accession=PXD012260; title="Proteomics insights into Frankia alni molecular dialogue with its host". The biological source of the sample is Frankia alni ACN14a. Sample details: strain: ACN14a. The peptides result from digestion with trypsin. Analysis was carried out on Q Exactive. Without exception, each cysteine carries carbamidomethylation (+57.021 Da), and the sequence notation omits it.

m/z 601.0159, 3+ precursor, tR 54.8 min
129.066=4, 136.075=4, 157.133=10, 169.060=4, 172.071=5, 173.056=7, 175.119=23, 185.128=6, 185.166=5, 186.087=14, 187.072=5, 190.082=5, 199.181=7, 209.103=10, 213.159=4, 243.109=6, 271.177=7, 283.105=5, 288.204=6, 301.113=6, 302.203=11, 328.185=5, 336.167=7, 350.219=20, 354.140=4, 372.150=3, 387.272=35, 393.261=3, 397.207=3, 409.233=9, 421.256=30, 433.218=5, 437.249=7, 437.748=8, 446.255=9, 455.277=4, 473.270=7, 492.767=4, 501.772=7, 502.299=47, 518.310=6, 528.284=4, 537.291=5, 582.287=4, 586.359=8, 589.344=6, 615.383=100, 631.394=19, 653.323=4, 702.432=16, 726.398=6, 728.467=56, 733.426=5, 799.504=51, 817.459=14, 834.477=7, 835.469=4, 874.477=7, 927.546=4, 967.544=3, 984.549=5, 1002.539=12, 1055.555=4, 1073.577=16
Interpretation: IVHAPIADGQAILDVLR - 99%
Formula: C81H137N23O23 | Theoretical neutral mass: 1800.0258 Da | Precursor error: +0.1 ppm | Backbone bonds with an ion: 15 of 16 | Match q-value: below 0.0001 | Protein match: ATP-grasp domain-containing protein (FRAAL4687, Q0RGQ7) | Position in protein: 46-62 | Protein's organism: Frankia alni
Peak assignments:
int IA-CO	157.133
int DG	173.056
y1	175.119
int IA	185.128
a2	185.166
int GQ	186.087
int AD	187.072
int HA	209.103
b2	213.159
y2-NH3	271.177
y2	288.204
int DGQ	301.113
int LDV	328.185
b3	350.219
int ADGQ	372.150
y3	387.272
a4	393.261
int PIAD	397.207
b8^2	409.233
b4	421.256
b9^2	437.748
y8-H2O^2	455.277
b10-H2O^2	492.767
b10^2	501.772
y4	502.299
b5	518.310
b11-H2O^2	528.284
b11^2	537.291
int PIADGQ	582.287
y5	615.383
b6	631.394
b7	702.432
y6	728.467
y7	799.504
b8	817.459
y16-H2O^2	835.469
b9	874.477
b10	1002.539
b11-H2O	1055.555
b11	1073.577
Probable co-eluting peptide: IGFHTLGLQTFLTAGPK, charge 3, m/z 601.00; its peaks: y5 473.270, y6 586.359, b7 726.398, y7 733.426, y8 834.477, b9 967.544